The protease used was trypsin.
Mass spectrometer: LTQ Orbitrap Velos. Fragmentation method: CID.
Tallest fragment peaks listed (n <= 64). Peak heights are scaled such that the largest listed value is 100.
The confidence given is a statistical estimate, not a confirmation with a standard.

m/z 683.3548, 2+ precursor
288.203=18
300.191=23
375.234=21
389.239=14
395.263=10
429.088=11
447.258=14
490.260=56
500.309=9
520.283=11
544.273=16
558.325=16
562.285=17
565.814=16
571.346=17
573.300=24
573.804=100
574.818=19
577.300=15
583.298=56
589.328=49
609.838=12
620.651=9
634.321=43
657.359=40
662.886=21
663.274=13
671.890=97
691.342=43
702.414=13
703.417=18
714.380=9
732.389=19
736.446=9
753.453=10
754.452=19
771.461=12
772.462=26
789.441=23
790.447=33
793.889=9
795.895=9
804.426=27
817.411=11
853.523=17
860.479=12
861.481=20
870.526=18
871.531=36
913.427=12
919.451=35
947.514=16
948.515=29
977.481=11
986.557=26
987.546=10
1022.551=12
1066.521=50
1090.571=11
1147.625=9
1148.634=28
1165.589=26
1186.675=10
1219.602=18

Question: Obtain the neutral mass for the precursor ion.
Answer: By the relation M = (m/z − 1.00728) × 2, M is 1364.695 Da.

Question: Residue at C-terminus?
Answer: K, that is, lysine.

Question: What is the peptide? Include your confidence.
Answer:
- SIVFDIGGGMLEK | very high, 99%

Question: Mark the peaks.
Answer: [(389.239, "y3"), (520.283, "y4"), (577.300, "y5"), (634.321, "y6"), (691.342, "y7"), (804.426, "y8"), (919.451, "y9"), (1066.521, "y10"), (1165.589, "y11"), (583.298, "y11^2+"), (300.191, "b3"), (447.258, "b4"), (562.285, "b5"), (732.389, "b7"), (977.481, "b10"), (1219.602, "b12"), (544.273, "b5-H2O"), (657.359, "b6-H2O"), (714.380, "b7-H2O")]

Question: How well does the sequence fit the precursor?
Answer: The m/z should be 683.3578 in theory, so the error is -4.3 ppm.

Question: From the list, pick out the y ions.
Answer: y3, y4, y5, y6, y7, y8, y9, y10 and y11.